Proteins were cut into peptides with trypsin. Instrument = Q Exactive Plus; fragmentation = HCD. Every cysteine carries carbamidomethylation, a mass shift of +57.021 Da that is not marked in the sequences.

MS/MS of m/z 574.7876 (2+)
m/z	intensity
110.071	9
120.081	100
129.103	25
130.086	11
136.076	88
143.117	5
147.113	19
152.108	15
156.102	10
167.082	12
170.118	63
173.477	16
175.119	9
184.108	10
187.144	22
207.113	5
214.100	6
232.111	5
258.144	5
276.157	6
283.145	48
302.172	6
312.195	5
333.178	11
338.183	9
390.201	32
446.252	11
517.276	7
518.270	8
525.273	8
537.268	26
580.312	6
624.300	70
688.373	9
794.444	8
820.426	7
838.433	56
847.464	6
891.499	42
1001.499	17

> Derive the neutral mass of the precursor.
1147.561 Da, the result of (m/z minus 1.00728) times 2.

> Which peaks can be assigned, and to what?
147.113	y1
276.157	y2
333.178	y3
390.201	y4
537.268	y5
624.300	y6
838.433	y7
1001.499	y8
525.273	b3
129.103	y1-H2O
130.086	y1-NH3
258.144	y2-H2O
820.426	y7-H2O
283.145	a2
302.172	internal-K[hydroxyisobutyryl]S
120.081	immonium F
136.076	immonium Y

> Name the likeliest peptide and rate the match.
FYK[hydroxyisobutyryl]SFGGEK
Certainty: good

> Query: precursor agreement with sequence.
That is an error of +4.9 ppm, since the calculated m/z is 574.7848.

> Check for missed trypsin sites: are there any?
None present.